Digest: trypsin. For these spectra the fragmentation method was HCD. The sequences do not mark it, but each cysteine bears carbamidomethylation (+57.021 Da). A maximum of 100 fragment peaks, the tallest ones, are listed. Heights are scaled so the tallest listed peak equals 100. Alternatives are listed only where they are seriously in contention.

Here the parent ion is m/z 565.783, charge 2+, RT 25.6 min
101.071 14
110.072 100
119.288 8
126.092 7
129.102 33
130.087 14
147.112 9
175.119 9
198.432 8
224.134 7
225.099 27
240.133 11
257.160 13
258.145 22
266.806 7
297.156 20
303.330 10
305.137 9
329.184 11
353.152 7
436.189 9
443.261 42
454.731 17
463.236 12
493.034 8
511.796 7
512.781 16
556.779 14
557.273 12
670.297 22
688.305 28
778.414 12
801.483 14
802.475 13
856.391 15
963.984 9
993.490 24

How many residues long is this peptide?
The peptide has 10 residues.

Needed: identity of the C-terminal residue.
It is lysine (K).

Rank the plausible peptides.
HSQTSFPAQK - confident, 99%

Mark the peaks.
101.071 imm. Q, 110.072 imm. H, 129.102 y1-H2O, 130.087 y1-NH3, 147.112 y1, 225.099 b2, 257.160 y2-H2O, 258.145 y2-NH3, 297.156 int(PAQ), 329.184 y3-NH3, 353.152 b3, 436.189 b4-H2O, 443.261 y4, 556.779 precursor-H2O^2, 557.273 precursor-NH3^2, 670.297 b6-H2O, 688.305 b6, 778.414 y7, 856.391 b8, 993.490 y9